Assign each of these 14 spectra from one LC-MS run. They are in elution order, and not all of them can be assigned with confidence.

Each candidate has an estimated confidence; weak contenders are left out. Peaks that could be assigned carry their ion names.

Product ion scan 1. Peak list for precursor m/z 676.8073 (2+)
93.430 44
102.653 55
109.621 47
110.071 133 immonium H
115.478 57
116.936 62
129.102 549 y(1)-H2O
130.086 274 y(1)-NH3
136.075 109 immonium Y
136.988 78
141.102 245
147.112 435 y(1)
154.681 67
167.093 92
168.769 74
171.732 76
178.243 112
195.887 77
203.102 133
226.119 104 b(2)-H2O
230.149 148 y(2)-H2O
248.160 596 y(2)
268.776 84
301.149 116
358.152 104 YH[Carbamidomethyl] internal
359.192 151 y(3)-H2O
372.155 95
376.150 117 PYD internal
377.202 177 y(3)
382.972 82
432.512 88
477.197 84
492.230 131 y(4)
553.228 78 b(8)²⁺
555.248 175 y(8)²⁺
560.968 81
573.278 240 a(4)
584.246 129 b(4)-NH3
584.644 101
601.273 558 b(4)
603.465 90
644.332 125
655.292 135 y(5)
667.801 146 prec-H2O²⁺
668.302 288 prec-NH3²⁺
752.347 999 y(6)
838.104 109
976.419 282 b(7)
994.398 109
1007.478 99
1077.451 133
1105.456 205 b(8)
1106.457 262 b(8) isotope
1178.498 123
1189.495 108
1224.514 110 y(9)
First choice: KDYH[Carbamidomethyl]PYDETK
Confidence: moderate, 75%
Close rivals: none in contention
Neutral mass: 1351.600 Da

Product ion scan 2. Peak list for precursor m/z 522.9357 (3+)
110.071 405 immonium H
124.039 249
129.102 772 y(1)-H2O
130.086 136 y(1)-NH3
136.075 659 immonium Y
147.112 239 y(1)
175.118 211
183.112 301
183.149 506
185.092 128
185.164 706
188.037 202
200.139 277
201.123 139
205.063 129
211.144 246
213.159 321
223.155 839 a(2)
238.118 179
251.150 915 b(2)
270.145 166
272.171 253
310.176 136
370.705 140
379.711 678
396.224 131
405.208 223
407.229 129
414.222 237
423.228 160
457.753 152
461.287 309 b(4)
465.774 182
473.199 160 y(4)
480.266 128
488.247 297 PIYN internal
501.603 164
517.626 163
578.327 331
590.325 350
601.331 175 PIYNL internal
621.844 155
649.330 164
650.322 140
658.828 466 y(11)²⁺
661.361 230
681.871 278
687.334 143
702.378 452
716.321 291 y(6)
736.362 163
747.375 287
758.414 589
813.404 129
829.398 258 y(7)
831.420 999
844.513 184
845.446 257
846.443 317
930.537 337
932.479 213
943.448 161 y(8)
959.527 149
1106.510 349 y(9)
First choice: HLPIYNLDKN[Ammonia-loss]NDK
Confidence: very weak, 35%
Close rivals: HLPIYNLDKNN[Ammonia-loss]DK, very weak, 35%
Same sequence; the site is what is uncertain.
Neutral mass: 1565.785 Da

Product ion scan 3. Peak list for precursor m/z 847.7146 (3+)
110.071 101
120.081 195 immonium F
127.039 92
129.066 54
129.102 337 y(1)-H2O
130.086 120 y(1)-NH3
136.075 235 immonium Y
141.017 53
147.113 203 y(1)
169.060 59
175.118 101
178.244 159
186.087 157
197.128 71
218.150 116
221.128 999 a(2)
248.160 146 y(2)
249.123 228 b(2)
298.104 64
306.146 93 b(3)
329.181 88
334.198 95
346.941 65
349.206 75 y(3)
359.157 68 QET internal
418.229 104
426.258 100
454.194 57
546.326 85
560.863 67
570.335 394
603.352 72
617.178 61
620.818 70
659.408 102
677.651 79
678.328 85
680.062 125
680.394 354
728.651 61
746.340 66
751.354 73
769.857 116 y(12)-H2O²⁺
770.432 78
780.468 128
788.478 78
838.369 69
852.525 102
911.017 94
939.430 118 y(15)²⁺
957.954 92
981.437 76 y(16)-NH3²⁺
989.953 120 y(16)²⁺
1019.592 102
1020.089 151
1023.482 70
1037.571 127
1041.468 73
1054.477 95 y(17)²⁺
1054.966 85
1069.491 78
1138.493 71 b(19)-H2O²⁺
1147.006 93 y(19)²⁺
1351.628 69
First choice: TFGQETGYTWDNRPM[Dioxidation]FTQTTK
Confidence: very weak, 20%
Close rivals: TFGQETGYTW[Dioxidation]DNRPMFTQTTK, very weak, 15%
Same sequence; the site is what is uncertain.
Neutral mass: 2540.122 Da

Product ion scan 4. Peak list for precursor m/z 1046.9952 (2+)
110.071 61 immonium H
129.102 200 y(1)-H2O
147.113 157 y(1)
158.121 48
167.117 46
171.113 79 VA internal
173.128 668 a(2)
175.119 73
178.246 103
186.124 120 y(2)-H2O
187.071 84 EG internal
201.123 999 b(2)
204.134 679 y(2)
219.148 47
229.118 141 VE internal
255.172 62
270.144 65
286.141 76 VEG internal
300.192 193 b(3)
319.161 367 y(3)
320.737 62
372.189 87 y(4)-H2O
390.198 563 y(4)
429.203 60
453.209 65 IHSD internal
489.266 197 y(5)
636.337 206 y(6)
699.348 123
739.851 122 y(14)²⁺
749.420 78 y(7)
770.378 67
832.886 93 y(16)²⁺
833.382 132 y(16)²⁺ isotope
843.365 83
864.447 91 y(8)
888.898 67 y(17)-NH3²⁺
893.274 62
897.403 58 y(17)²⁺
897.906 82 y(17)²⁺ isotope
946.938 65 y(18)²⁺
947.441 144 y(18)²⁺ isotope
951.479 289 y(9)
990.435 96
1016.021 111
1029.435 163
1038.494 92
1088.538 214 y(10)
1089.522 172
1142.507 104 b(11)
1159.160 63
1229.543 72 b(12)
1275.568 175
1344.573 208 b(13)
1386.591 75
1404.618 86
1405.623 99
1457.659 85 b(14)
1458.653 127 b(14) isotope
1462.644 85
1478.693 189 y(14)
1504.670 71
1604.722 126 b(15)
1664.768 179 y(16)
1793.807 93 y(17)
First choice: TVVEGEGGM[Dioxidation]IHSDIFVADGK
Confidence: strong, 85%
Close rivals: none in contention
PTMs: dioxidation on M9
Monoisotopic mass: 2091.9783 Da
Precursor error: -1.2 ppm
Bonds covered: 14 of 19
Neutral mass: 2091.976 Da
Order not fixed by the main ion series: T1-V2, G5-E6, G7-I10

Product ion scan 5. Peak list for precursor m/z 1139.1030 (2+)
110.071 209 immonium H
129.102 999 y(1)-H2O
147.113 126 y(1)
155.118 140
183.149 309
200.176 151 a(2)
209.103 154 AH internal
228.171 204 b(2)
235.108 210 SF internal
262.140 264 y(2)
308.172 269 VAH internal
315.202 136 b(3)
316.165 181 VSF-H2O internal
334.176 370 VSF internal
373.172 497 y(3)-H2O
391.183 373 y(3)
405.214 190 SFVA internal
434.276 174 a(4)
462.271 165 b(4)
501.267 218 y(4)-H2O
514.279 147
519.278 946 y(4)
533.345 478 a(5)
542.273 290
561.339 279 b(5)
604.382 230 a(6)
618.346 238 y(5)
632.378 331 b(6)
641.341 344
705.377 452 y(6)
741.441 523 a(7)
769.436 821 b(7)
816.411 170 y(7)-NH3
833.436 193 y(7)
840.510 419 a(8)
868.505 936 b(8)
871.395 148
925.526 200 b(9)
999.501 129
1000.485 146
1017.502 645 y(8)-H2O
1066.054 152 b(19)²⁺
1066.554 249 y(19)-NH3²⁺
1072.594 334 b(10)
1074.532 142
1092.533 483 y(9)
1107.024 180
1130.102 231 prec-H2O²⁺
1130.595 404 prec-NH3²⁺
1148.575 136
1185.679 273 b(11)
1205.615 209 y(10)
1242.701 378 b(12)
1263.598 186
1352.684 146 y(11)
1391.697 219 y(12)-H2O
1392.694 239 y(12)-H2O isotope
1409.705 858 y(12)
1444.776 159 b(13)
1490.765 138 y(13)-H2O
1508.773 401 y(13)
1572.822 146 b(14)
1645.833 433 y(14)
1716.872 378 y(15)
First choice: KVSFVAHVGFLGW[Oxidation]QSVKEDK
Confidence: strong, 90%
Close rivals: none in contention
PTMs: oxidation on W13
Monoisotopic mass: 2276.1954 Da
Precursor error: -1.7 ppm
Bonds covered: 18 of 19
Neutral mass: 2276.191 Da
Order not fixed by the main ion series: K1-V2

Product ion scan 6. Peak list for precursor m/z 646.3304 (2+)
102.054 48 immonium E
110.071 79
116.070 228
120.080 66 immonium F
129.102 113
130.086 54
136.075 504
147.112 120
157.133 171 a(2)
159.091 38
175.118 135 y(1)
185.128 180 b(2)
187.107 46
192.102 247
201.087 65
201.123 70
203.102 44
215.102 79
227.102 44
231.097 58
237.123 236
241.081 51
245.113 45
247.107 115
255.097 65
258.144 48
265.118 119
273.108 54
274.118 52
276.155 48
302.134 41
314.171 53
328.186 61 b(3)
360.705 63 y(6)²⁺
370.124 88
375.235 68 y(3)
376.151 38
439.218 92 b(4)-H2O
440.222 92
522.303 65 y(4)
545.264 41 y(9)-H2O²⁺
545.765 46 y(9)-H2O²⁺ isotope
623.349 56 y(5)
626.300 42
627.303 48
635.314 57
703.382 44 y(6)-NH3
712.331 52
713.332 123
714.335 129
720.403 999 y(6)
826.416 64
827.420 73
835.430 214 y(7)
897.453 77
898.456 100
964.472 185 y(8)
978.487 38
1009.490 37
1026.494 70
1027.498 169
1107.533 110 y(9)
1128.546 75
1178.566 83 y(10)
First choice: LAE[Methyl]EDPTFTVR
Confidence: strong, 85%
Close rivals: none in contention
PTMs: methylation on E3
Monoisotopic mass: 1290.6456 Da
Precursor error: +0.5 ppm
Bonds covered: 9 of 10
Source protein: Elongation factor G (fusA, A0A0S3UJJ2)
Species: Prevotella intermedia
Neutral mass: 1290.646 Da
Order not fixed by the main ion series: T9-V10

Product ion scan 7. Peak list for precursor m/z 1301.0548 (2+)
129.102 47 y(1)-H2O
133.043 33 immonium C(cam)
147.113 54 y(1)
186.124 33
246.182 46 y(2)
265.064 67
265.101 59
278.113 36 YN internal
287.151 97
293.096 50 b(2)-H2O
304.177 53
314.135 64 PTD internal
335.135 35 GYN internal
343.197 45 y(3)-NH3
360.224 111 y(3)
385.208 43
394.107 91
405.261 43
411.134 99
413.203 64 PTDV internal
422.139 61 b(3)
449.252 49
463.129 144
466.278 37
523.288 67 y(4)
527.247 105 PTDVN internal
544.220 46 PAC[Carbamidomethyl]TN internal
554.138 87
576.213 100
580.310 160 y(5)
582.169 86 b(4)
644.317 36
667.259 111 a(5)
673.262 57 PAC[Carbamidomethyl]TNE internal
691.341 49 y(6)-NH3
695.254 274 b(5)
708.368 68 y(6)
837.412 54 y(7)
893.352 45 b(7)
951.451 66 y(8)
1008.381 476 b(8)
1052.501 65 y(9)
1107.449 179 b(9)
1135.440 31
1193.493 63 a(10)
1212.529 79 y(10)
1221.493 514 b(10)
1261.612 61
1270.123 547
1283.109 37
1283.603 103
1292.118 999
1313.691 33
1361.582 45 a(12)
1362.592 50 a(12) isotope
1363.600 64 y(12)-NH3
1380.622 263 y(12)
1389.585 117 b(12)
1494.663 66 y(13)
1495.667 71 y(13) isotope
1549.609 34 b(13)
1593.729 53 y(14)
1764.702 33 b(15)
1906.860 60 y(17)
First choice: M[Oxidation]YE[Dehydrated]C[Carbamidomethyl]LPTDVNPAC[Carbamidomethyl]TNEQGYNVK
Confidence: moderate, 75%
Close rivals: none in contention
Neutral mass: 2600.095 Da

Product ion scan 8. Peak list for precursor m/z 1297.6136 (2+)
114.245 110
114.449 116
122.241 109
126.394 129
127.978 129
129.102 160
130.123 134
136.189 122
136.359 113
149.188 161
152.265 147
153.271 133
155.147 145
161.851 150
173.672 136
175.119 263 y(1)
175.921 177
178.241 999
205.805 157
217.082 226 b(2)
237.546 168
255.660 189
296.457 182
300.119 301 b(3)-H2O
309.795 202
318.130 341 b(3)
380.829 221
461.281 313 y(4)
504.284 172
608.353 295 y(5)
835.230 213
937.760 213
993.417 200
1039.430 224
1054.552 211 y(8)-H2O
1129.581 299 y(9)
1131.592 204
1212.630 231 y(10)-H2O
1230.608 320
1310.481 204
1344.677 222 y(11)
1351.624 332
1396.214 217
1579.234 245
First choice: SETISTQDM[Oxidation]QLNTGW[Oxidation]YVFGTKR
Confidence: very weak, 35%
Close rivals: none in contention
Neutral mass: 2593.213 Da

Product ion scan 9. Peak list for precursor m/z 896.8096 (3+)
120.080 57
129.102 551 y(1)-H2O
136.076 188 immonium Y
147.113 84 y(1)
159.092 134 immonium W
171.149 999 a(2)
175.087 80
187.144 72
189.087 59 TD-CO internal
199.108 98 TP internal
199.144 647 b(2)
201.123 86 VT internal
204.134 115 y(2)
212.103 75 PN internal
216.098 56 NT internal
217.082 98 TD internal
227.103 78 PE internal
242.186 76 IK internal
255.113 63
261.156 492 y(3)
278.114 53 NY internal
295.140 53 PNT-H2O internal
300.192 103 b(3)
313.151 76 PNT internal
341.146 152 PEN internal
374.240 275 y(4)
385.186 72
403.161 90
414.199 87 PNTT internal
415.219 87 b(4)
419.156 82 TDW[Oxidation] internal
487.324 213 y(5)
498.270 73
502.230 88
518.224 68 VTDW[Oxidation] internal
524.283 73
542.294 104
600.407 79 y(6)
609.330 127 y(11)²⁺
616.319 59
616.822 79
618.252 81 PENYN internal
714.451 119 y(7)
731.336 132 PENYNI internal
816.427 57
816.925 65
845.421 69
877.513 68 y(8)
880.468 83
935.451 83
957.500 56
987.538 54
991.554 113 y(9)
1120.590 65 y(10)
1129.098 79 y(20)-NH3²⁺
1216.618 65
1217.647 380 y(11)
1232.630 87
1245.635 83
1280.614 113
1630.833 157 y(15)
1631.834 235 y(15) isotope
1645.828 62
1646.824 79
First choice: VVTDW[Oxidation]VTIKPNTTPENYNILIGGK
Confidence: moderate, 70%
Close rivals: none in contention
Neutral mass: 2687.407 Da

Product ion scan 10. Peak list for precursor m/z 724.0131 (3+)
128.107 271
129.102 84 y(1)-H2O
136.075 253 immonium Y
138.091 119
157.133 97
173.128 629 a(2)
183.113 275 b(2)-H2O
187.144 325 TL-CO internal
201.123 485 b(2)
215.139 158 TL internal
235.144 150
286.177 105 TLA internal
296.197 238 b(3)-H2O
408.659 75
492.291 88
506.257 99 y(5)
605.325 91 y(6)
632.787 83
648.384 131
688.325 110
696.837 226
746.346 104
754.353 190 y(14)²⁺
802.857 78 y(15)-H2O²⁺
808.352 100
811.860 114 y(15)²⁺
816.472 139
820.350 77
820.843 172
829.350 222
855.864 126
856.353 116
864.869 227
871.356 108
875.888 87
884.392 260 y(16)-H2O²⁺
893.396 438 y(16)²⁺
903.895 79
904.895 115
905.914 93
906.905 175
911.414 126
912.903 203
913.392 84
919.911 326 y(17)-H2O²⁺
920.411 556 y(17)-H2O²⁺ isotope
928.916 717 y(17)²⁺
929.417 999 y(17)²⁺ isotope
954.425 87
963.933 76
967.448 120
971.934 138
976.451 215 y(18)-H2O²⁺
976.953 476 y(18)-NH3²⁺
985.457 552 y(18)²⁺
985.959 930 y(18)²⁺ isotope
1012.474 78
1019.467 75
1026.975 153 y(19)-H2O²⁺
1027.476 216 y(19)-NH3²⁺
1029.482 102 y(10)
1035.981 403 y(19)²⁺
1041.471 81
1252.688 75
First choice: VTLAYDDVLLSSSYVSGTNK with a calcium ion in place of two protons (+37.947 Da) (unlocalised)
Confidence: weak, 40%
Close rivals: none in contention
Neutral mass: 2169.017 Da

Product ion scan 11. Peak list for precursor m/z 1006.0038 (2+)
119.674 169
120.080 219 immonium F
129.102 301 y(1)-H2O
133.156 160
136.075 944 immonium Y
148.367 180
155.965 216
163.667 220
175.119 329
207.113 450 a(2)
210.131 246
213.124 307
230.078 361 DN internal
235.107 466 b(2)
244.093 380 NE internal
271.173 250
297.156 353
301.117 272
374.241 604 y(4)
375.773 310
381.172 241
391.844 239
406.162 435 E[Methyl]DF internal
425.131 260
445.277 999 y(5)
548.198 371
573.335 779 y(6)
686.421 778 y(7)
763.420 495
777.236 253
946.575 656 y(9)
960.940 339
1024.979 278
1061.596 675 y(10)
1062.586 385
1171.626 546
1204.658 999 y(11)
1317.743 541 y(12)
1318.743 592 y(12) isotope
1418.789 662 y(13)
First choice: YADNETLE[Methyl]DFILQAGGLK
Confidence: strong, 90%
Close rivals: none in contention
PTMs: methylation on E8
Monoisotopic mass: 2009.9946 Da
Precursor error: -0.8 ppm
Bonds covered: 10 of 17
Neutral mass: 2009.993 Da
Order not fixed by the main ion series: Y1-A2, D3-E5, F10-I11, G15-K18

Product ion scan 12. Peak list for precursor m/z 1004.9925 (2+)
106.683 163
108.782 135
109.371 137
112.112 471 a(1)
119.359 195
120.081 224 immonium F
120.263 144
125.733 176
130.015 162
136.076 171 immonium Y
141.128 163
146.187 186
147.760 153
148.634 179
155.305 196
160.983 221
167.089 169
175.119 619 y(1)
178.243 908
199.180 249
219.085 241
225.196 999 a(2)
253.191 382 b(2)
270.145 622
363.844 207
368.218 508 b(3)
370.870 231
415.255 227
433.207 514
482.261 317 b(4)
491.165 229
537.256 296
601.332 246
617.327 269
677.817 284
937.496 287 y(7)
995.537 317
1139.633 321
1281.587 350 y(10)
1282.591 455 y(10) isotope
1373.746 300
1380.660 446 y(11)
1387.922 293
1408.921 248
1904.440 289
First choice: [Delta:H(2)C(2)]-LIDNFVNDDLSNWYVR
Confidence: very weak, 35%
Close rivals: none in contention
Neutral mass: 2007.970 Da

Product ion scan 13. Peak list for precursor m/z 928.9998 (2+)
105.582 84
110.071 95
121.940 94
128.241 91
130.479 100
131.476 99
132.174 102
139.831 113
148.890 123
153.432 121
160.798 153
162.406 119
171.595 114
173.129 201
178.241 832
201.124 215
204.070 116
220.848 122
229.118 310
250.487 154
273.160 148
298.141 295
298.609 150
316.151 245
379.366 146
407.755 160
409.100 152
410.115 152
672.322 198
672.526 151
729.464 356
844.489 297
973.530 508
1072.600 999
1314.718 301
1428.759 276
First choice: no reliable match
Neutral mass: 1855.985 Da

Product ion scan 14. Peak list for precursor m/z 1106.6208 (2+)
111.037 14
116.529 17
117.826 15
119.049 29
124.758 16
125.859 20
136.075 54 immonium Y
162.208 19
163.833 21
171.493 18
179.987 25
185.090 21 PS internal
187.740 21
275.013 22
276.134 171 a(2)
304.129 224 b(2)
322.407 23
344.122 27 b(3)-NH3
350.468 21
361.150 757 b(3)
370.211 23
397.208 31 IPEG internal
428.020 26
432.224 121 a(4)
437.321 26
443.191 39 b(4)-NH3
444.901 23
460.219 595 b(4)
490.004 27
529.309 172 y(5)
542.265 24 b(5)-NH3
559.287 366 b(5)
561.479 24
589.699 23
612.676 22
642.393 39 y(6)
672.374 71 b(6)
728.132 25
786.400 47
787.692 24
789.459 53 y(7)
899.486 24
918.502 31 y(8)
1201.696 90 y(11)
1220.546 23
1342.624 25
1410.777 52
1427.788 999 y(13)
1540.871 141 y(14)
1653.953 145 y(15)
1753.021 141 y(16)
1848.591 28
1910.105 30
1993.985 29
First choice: [Delta:H(2)C(2)]-NYGVVLIPEGLIEFIPSIGR
Confidence: strong, 85%
Close rivals: none in contention
PTMs: an acetaldehyde adduct on the N-terminus
Monoisotopic mass: 2211.2303 Da
Precursor error: -1.5 ppm
Bonds covered: 11 of 19
Source protein: Pyrophosphate--fructose 6-phosphate 1-phosphotransferase (pfp, A0A2M8TLD3)
Species: Prevotella intermedia
Neutral mass: 2211.227 Da
Order not fixed by the main ion series: N1-Y2, P8-E9, G10-I12, P16-R20

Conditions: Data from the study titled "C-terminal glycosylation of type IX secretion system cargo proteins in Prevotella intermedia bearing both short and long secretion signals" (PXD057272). The analysed material came from Prevotella intermedia ATCC 25611 = DSM 20706. The study characterises C-terminal glycosylation and signal cleavage of type IX secretion system cargo proteins in Prevotella intermedia, which carry short or long C-terminal signal domains. Membrane and outer membrane vesicle fractions were partially deglycosylated, separated by SDS-PAGE into gel segments and analysed by LC-MS/MS; culture fluid proteins below 10 kDa were analysed to locate cleavage sites. Digestion enzyme: trypsin. MS instrument: Orbitrap Fusion Lumos.